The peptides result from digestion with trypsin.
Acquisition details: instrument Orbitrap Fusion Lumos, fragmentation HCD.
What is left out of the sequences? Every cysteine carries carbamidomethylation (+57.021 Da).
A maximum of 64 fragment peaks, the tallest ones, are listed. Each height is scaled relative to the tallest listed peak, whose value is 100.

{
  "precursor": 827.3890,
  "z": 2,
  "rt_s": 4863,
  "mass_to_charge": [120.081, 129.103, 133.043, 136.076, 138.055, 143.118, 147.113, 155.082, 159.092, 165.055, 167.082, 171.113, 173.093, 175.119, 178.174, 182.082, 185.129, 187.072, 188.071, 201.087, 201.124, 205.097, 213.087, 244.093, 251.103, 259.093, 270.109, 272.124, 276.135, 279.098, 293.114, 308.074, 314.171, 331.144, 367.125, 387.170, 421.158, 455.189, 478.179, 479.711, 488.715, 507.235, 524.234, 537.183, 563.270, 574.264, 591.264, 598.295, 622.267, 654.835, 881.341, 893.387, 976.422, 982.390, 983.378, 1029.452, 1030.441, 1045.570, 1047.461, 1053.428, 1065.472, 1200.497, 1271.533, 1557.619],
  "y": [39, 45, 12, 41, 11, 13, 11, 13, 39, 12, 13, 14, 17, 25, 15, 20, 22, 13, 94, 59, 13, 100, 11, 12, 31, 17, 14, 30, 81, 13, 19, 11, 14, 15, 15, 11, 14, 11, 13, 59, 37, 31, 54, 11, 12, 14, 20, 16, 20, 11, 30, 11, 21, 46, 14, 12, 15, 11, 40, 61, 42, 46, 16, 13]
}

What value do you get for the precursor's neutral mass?
(m/z − 1.00728) × 2 = 1652.763 Da.

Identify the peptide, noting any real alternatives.
AVCM(ox)LSNTTAIAEAW
Confidence in the match: secure, 99%

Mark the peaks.
| m/z | ion |
|---|---|
| 205.097 | y(1) |
| 276.135 | y(2) |
| 171.113 | b(2) |
| 331.144 | b(3) |
| 478.179 | b(4) |
| 591.264 | b(5) |
| 893.387 | b(8) |
| 1065.472 | b(10) |
| 387.170 | y(3)-H2O |
| 976.422 | b(9)-H2O |
| 1047.461 | b(10)-H2O |
| 143.118 | a(2) |
| 563.270 | a(5) |
| 272.124 | internal AEA |
| 314.171 | internal IAE |
| 421.158 | internal CM(ox)L |
| 133.043 | imm. C(cam) |
| 159.092 | imm. W |

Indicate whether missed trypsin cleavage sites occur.
None were missed.

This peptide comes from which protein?
Tubulin alpha-2 chain (P08070, Gallus gallus), residues 371 to 385 (not unique: other genes encoding it, 33).